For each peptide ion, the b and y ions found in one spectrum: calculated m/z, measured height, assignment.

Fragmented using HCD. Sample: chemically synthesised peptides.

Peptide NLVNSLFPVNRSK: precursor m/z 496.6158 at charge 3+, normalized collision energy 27
147.113 [39] (y1)
228.134 [259] (b2)
234.145 [10] (y2)
327.203 [115] (b3)
350.709 [225] (y6²⁺)
390.246 [11] (y3)
424.243 [130] (y7²⁺)
441.246 [11] (b4)
480.785 [43] (y8²⁺)
504.289 [66] (y4)
524.301 [133] (y9²⁺)
528.278 [35] (b5)
581.322 [513] (y10²⁺)
603.357 [58] (y5)
630.857 [1000] (y11²⁺)
641.362 [31] (b6)
687.399 [75] (y12²⁺)
700.410 [820] (y6)
847.478 [241] (y7)
960.562 [38] (y8)
1047.595 [48] (y9)
1161.637 [9] (y10)

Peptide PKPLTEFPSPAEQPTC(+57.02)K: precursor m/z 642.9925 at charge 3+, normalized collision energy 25
147.113 [185] (y1)
226.155 [253] (b2)
407.229 [81] (b7²⁺)
455.755 [63] (b8²⁺)
465.721 [1000] (y8²⁺)
499.271 [248] (b9²⁺)
505.244 [316] (y4)
547.798 [76] (b10²⁺)
557.763 [353] (y10²⁺)
583.316 [59] (b11²⁺)
631.298 [194] (y11²⁺)
633.302 [99] (y5)
647.838 [90] (b12²⁺)
666.382 [73] (b6)
711.867 [103] (b13²⁺)
762.345 [76] (y6)
813.451 [385] (b7)
851.411 [238] (y15²⁺)
915.459 [143] (y16²⁺)
930.435 [559] (y8)
997.535 [158] (b9)
1017.467 [159] (y9)
1114.520 [158] (y10)

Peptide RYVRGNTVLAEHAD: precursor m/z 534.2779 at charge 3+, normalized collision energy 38
134.045 [48] (y1)
205.082 [39] (y2)
288.174 [12] (b4²⁺)
342.141 [66] (y3)
373.706 [7] (b6²⁺)
424.230 [18] (b7²⁺)
473.764 [55] (b8²⁺)
530.307 [123] (b9²⁺)
542.221 [8] (y5)
565.825 [280] (b10²⁺)
630.346 [1000] (b11²⁺)
655.305 [19] (y6)
698.876 [25] (b12²⁺)
1059.606 [8] (b9)

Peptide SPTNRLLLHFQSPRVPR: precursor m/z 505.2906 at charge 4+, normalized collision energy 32
175.119 [129] (y1)
185.092 [142] (b2)
186.124 [17] (y3²⁺)
272.172 [42] (y2)
278.646 [45] (b5²⁺)
286.140 [12] (b3)
312.701 [15] (y5²⁺)
335.188 [67] (b6²⁺)
356.217 [70] (y6²⁺)
371.240 [24] (y3)
375.209 [583] (y9³⁺)
391.730 [107] (b7²⁺)
412.904 [105] (y10³⁺)
420.246 [131] (y7²⁺)
436.579 [6] (b11³⁺)
448.272 [52] (b8²⁺)
450.598 [9] (y11³⁺)
493.780 [934] (y8²⁺)
516.801 [78] (b9²⁺)
540.327 [28] (y13³⁺)
556.284 [46] (b5)
562.310 [835] (y9²⁺)
578.341 [196] (y14³⁺)
590.335 [18] (b10²⁺)
612.023 [1000] (y15³⁺)
615.348 [90] (b16³⁺)
618.852 [325] (y10²⁺)
644.374 [363] (y16³⁺)
654.365 [24] (b11²⁺)
669.368 [71] (b6)
675.394 [60] (y11²⁺)
731.936 [20] (y12²⁺)
782.452 [109] (b7)
824.458 [10] (b14²⁺)
839.485 [8] (y7)
895.536 [109] (b8)

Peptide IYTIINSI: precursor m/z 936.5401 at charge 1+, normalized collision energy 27
219.134 [34] (y2)
277.155 [268] (b2)
333.177 [159] (y3)
378.202 [1000] (b3)
446.261 [181] (y4)
491.286 [809] (b4)
559.345 [104] (y5)
604.370 [197] (b5)
660.393 [45] (y6)
718.413 [77] (b6)
805.445 [136] (b7)

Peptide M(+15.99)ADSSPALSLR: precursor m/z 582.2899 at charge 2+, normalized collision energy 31
175.119 [128] (y1)
219.080 [493] (b2)
288.203 [44] (y2)
328.708 [110] (y6²⁺)
334.107 [291] (b3)
372.224 [14] (y7²⁺)
375.235 [182] (y3)
421.139 [68] (b4)
488.319 [80] (y4)
508.171 [26] (b5)
559.356 [70] (y5)
656.409 [1000] (y6)
743.441 [310] (y7)
830.473 [575] (y8)
945.500 [692] (y9)
1016.537 [189] (y10)

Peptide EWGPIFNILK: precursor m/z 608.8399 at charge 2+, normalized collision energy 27
147.113 [151] (y1)
260.197 [127] (y2)
316.129 [103] (b2)
373.151 [21] (b3)
373.281 [48] (y3)
374.242 [11] (y6²⁺)
422.768 [502] (y7²⁺)
451.279 [311] (y8²⁺)
487.324 [224] (y4)
544.319 [38] (y9²⁺)
583.287 [4] (b5)
634.392 [725] (y5)
730.356 [6] (b6)
747.476 [182] (y6)
844.529 [359] (y7)
901.551 [1000] (y8)
957.483 [8] (b8)
1070.567 [4] (b9)
1087.630 [11] (y9)